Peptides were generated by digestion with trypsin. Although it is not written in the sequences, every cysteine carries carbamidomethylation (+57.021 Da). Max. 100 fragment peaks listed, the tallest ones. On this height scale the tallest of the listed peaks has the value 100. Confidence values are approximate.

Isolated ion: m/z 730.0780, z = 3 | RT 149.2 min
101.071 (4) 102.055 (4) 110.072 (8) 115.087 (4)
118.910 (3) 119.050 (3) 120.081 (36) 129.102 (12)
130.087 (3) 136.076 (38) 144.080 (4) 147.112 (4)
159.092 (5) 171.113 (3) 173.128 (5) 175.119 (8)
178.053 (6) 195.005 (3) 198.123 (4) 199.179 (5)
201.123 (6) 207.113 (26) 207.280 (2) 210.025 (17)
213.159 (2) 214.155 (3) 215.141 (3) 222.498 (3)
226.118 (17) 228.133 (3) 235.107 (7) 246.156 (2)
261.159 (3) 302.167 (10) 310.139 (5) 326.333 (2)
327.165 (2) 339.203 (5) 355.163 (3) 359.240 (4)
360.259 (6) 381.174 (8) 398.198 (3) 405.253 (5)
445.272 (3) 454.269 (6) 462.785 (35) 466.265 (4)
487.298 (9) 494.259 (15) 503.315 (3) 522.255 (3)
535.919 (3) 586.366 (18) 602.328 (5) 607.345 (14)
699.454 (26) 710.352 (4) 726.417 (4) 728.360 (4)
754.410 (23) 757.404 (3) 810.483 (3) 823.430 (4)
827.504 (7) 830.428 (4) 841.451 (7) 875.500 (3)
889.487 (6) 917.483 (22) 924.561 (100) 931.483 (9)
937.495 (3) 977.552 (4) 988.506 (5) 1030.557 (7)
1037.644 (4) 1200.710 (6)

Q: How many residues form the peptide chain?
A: 19 residues long.

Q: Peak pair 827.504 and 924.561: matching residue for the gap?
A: The residue mass of proline (P) is 97.053, which matches the gap of 97.057.

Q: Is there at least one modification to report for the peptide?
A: No.

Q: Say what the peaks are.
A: 175.119 is y1 +R, 359.240 is y3 +AL, 487.298 is y4 +Q, 586.366 is y5 +V, 699.454 is y6 +I, 827.504 is y7 +Q, 924.561 is y8 +P, 462.785 is y8^2, 1037.644 is y9 +I, 1200.710 is y10 +Y, 977.552 is y17^2, 235.107 is b2 +SF, 728.360 is b7, 841.451 is b8 +L, 988.506 is b9 +F, 810.483 is y7-NH3, 454.269 is y8-NH3^2, 710.352 is b7-H2O, 823.430 is b8-H2O, 207.113 is a2, 198.123 is int PQ-CO, 213.159 is int IV, 226.118 is int PQ, 228.133 is int VQ, 261.159 is int LF, 310.139 is int PPD, 339.203 is int IPQ, 381.174 is int PPDA, 494.259 is int PPDAI, 607.345 is int PPDAIL, 101.071 is imm Q, 120.081 is imm F, 136.076 is imm Y

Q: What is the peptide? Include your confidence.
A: SFPPDAILFYIPQIVQALR, 99%

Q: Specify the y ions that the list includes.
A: y1, y3, y4, y5, y6, y7, y8, y9, y10 and y17.